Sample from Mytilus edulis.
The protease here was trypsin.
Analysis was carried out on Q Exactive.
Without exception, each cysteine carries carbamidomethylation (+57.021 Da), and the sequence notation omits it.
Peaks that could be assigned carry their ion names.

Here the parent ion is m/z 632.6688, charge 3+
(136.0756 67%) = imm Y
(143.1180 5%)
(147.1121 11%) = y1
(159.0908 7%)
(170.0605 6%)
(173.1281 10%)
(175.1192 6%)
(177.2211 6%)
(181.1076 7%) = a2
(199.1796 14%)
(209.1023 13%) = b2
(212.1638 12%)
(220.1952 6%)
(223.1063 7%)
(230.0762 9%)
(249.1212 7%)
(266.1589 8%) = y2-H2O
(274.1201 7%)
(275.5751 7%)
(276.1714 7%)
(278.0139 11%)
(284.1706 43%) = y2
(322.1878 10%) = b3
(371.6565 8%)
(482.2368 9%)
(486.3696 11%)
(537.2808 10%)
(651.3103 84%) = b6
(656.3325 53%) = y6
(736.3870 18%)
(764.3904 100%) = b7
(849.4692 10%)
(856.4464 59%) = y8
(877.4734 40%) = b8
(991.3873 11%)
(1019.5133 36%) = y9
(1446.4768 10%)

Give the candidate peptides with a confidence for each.
  HALVDDILYSLGLSDHK	secure

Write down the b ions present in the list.
b2, b3, b6, b7 and b8.

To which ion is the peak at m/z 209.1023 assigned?
The ion b2 accounts for m/z 209.1023: the first 2 residues (HA), charge 1+.

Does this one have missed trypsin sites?
Zero missed sites.